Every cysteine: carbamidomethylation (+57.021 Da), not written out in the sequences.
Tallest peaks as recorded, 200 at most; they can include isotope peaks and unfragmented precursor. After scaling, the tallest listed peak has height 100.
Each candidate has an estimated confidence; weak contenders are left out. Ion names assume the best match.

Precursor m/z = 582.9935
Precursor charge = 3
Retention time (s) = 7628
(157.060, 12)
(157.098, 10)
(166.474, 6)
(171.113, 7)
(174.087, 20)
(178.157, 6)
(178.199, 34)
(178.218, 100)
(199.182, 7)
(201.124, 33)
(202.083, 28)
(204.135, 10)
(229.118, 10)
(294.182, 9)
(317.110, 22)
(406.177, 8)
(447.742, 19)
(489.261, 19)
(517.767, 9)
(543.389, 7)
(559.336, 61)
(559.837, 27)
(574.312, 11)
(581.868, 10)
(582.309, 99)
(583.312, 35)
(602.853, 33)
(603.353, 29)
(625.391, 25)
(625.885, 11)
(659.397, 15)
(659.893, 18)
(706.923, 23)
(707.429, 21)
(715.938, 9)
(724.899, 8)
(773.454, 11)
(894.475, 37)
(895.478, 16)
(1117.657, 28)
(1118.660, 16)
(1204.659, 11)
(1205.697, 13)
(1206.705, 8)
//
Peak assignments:
204.14	y2
543.39	y5
1117.66	y10
559.34	y10^2
602.85	y11^2
659.40	y12^2
715.94	y13^2
773.45	y14^2
202.08	b2
317.11	b3
706.92	y13-H2O^2
174.09	a2
559.84	y10^2 M+1
603.35	y11^2 M+1
659.89	y12^2 M+1
707.43	y13-H2O^2 M+1
1118.66	y10 M+1
Call: NSDLLSPSDFKIILGK [very likely, 90%]
PTMs: none
Elemental formula: C79H131N19O25
Monoisotopic mass: 1745.9564 Da
Backbone bonds with an ion: 7 of 15
Source protein: Mannan-binding lectin serine protease 1 (MASP1, A0A5F8A9D1)
Position in protein: 505-520
Stretches of unproven order: N1-S2, P7-K11, G15-K16

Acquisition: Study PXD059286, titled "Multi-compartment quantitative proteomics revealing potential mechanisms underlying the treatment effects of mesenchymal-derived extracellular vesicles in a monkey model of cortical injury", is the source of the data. The sample material stems from Macaca mulatta. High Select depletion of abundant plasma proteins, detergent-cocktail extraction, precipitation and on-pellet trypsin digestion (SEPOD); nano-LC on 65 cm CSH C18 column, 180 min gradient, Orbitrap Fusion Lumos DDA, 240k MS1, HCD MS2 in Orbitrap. Protein digestion was performed with trypsin. The mass spectrometer used was Orbitrap Fusion Lumos, with HCD as the fragmentation method.